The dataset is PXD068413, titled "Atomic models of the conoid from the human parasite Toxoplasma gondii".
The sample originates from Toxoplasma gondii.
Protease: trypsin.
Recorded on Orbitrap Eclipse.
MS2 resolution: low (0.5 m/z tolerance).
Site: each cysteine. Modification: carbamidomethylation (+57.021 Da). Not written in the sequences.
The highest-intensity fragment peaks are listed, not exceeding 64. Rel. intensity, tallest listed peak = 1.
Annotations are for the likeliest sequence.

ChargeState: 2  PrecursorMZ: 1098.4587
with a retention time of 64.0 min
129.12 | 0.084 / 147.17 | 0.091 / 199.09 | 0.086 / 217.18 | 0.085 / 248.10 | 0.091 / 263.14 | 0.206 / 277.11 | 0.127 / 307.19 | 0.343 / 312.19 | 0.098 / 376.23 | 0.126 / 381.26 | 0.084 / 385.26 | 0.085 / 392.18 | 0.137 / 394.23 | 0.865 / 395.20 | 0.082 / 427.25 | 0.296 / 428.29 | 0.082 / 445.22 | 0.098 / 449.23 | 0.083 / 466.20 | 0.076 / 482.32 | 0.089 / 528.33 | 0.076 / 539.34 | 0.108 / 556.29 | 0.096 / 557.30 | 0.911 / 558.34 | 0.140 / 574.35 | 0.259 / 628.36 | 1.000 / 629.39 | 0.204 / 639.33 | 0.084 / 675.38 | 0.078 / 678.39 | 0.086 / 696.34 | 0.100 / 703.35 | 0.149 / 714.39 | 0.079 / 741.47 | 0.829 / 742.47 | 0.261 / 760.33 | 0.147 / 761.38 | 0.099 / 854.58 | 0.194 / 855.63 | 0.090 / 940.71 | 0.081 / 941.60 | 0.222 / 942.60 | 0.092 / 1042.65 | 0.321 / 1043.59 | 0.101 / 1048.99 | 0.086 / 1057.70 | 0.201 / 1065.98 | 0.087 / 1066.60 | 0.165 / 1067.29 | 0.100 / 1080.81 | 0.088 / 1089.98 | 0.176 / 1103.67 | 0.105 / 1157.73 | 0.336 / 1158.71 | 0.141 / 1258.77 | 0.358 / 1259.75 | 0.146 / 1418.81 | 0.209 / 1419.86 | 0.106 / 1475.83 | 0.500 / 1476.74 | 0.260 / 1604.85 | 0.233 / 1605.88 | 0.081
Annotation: y1+ +K at 147.17, y2+ +C at 307.19, y3+ +S at 394.23, y4+ +Y at 557.30, y5+ +A at 628.36, y6+ +L at 741.47, y7+ +I at 854.58, y8+ +S at 941.60, y9+ +T at 1042.65, y10+ +D at 1157.73, y11+ +T at 1258.77, y12+ +C at 1418.81, y13+ +G at 1475.83, y14+ +E at 1604.85, b2+ +ES at 217.18, b4+ +LD at 445.22, y1-H2O+ at 129.12, y3-H2O+ at 376.23, y4-H2O+ at 539.34, b2-H2O+ at 199.09, b3-H2O+ at 312.19, b4-H2O+ at 427.25, b5-H2O+ at 574.35, b6-H2O+ at 703.35, b7-H2O+ at 760.33, y3+ isotope at 395.20, b4-H2O+ isotope at 428.29, y4+ isotope at 558.34, y5+ isotope at 629.39, y6+ isotope at 742.47, y7+ isotope at 855.63, y8+ isotope at 942.60, y9+ isotope at 1043.59, y10+ isotope at 1158.71, y11+ isotope at 1259.75, y12+ isotope at 1419.86, y13+ isotope at 1476.74, y14+ isotope at 1605.88
Proposed peptide: ESLDM[Oxidation]EGCTDTSILAYSCK
Probability correct: 99%
Alternative assignments: n/a
Chemical formula: C88H142N22O37S3
Theoretical neutral mass: 2194.9068 Da
Source protein: Delta-aminolevulinic acid dehydratase (PBGS, S8F7E9)
Position in protein: 497-515
Organism: Toxoplasma gondii
Measured neutral mass: 2194.903 Da
Residues the ladder does not order: E1-S2, L3-D4